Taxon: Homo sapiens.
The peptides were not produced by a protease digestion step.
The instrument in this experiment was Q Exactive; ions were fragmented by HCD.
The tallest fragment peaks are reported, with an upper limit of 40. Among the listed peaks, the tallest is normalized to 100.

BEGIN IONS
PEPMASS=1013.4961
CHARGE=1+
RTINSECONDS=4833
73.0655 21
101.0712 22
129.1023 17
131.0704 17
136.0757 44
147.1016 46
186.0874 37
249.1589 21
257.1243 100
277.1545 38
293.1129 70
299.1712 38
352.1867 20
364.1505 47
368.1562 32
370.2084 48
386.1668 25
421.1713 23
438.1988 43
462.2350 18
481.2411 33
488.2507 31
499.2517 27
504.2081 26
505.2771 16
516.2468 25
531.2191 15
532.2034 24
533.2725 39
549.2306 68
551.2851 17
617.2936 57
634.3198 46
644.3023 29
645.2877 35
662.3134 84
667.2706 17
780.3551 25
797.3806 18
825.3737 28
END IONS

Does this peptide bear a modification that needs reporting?
No modifications to list.

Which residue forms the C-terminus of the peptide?
It is leucine or isoleucine (L/I).

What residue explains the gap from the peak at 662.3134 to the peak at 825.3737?
A gap of 163.0603 fits tyrosine (Y), residue mass 163.0633.

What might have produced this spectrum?
YEAGQLYGL - high

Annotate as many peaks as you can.
ion	m/z
y3+	352.1867
b2+	293.1129
b3+	364.1505
b4+	421.1713
b5+	549.2306
b6+	662.3134
b7+	825.3737
b5-H2O+	531.2191
b5-NH3+	532.2034
b6-H2O+	644.3023
b6-NH3+	645.2877
a6+	634.3198
a7+	797.3806
int AGQ	257.1243
int GQL	299.1712
int AGQL	370.2084
int EAGQ	386.1668
int GQLY	462.2350
imm(Q)	101.0712
imm(Y)	136.0757

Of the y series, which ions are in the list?
y3.

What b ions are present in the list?
b2, b3, b4, b5, b6 and b7.

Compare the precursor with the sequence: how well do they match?
The error is +2.2 ppm relative to the theoretical m/z of 1013.4938.

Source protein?
La-related protein 1 (LARP1, Q6PKG0), residues 982 to 990.